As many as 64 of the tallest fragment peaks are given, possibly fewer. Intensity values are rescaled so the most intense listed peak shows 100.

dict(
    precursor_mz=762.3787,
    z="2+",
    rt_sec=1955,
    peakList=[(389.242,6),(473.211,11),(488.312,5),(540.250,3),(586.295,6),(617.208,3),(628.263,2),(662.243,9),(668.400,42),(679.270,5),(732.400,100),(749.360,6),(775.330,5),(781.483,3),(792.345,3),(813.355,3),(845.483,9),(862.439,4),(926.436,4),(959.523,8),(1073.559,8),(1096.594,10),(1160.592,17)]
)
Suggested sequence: FSESNNIPM(ox)VELK, probability 0.99
Chemical formula: C66H106N16O23S | Intensity explained: 87% | Bond coverage: 7 of 12 | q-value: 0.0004 | Residues the ladder does not order: F1-E3, P8-M9, E11-K13
Labelled peaks:
ion	m/z
y6	732.400
y6-CH4SO	668.400
y10	1160.592
int. PM(ox)VE	473.211
y7	845.483
b6-NH3	662.243
y8	959.523
y9	1073.559
y3	389.242
int. PM(ox)VEL	586.295
y4	488.312
b7-NH3	775.330
b6	679.270
y7-CH4SO	781.483
b7	792.345

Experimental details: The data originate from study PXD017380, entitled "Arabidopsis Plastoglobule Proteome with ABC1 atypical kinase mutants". Derived from Arabidopsis thaliana. Sample conditions: strain: Col-0; time: 2.5 weeks growth; medium: soil, 16 hour photoperiod. Digestion: trypsin. Instrument used: Q Exactive.